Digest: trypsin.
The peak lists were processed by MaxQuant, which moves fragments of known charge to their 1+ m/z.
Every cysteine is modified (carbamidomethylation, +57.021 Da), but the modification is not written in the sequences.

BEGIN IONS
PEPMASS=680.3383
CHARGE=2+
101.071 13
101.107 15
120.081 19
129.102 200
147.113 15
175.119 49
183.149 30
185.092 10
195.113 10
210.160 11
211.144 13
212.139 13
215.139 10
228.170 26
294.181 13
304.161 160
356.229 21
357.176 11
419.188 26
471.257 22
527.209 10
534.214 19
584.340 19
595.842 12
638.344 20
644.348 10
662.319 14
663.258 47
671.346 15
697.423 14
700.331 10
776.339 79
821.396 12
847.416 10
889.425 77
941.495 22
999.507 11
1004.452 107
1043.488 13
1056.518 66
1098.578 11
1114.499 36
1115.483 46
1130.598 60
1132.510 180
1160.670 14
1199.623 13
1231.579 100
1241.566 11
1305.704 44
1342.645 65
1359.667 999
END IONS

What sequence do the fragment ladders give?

The precursor m/z of 680.3383 at charge 2+ translates to a neutral mass of 1358.662 Da.

y ladder (C-terminus first), start = water + proton (19.018):
y1 175.119: +156.101 = R
y2 304.161: +129.042 = E
y3 419.188: +115.027 = D
y4 534.214: +115.026 = D
y5 663.258: +129.044 = E
y6 776.339: +113.081 = L/I
y7 889.425: +113.086 = L/I
y8 1004.452: +115.027 = D
y9 1132.510: +128.058 = Q
y10 1231.579: +99.069 = V
Whole peptide (MH+) minus the last y ion: 128.09 = K

b series, reading in from the N-terminus, initial value a proton (1.007):
b2 228.170: +227.163 = a gap, perhaps K + V
b3 356.229: +128.059 = Q
b4 471.257: +115.028 = D
b5 584.340: +113.083 = L/I
b6 697.423: +113.083 = L/I
b8 941.495: +244.072 = a gap, perhaps D + E, or M(+15.99) + P
b9 1056.518: +115.023 = D
Delta mass, final b ion to full peptide (MH+ minus water): 285.14 = a gap, perhaps E + R, or V + W

For the matched peptide, KVQDLLEDDER, the calculated mass is 1358.668 Da. The mass differences alone cannot distinguish L from I.

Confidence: 99%
Explained peaks: 101.07 is imm Q | 101.11 is a1 | 175.12 is y1 | 210.16 is b2-H2O | 211.14 is b2-NH3 | 228.17 is b2 | 304.16 is y2 | 356.23 is b3 | 357.18 is int(QDL) | 419.19 is y3 | 471.26 is b4 | 534.21 is y4 | 584.34 is b5 | 663.26 is y5 | 697.42 is b6 | 776.34 is y6 | 889.43 is y7 | 941.50 is b8 | 1004.45 is y8 | 1056.52 is b9 | 1114.50 is y9-H2O | 1115.48 is y9-NH3 | 1132.51 is y9 | 1231.58 is y10 | 1359.67 is p